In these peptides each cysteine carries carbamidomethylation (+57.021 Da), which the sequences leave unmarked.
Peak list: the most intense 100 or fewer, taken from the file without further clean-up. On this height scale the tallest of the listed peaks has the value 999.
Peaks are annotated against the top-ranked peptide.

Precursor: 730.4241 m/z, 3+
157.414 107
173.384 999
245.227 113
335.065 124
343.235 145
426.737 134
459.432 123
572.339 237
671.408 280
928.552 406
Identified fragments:
343.235: y3
572.339: y6
671.408: y7
928.552: y10
Top hit: VGIYPGYVLSIVGSIVTGAPVK (uncertain)
Observed mass: 2188.250 Da

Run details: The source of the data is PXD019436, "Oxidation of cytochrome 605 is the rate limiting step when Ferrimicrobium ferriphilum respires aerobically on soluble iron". The biological material was derived from Ferrimicrobium acidiphilum DSM 19497. Conditions of this sample: strain: DSM 19497; material: cells. The proteins had been digested by trypsin. MS/MS on Orbitrap Fusion, fragmentation by HCD.